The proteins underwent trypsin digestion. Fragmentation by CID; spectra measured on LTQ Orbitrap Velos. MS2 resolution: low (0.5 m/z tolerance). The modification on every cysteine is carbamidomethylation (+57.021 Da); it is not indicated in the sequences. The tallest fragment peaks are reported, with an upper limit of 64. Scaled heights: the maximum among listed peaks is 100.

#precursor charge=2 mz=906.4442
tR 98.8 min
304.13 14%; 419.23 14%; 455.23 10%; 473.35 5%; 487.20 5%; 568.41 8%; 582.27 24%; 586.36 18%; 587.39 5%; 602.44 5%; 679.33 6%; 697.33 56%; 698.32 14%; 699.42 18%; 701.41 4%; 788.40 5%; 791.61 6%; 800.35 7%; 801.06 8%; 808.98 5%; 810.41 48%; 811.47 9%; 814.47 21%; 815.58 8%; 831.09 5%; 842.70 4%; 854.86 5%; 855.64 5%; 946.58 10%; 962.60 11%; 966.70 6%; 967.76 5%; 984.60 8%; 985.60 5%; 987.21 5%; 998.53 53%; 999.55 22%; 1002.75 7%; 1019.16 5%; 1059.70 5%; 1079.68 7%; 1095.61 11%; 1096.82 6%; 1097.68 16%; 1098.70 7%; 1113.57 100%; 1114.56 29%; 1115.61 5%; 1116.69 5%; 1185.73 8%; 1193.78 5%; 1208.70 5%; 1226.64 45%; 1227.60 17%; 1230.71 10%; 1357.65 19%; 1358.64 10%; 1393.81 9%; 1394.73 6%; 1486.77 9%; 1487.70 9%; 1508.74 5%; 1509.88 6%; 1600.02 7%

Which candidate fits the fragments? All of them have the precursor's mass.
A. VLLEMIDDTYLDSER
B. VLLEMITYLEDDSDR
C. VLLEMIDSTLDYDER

C

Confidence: 99%
Annotated peaks: 1113.57 y9 | 697.33 y5 | 998.53 y8 | 810.41 y6 | 1226.64 y10 | 1114.56 y9 iso1 | 582.27 y4 | 999.55 y8 iso1 | 814.47 b7 | 1357.65 y11 | 699.42 b6 | 586.36 b5 | 1227.60 y10 iso1 | 1097.68 b10-H2O | 304.13 y2 | 419.23 y3 | 698.32 y5 iso1 | 455.23 b4 | 1230.71 b11 | 1358.64 y11 iso1 | 811.47 y6 iso1 | 1487.70 y12 iso1 | 1393.81 b12 | 1486.77 y12 | 568.41 b5-H2O | 815.58 b7 iso1 | 984.60 b9-H2O | 800.35 y13²⁺ | 1002.75 b9 | 1098.70 b10-H2O iso1 | 1394.73 b12 iso1 | 1115.61 b10 | 985.60 b9-H2O iso1 | 1208.70 y10-H2O | 1508.74 b13 | 587.39 b5 iso1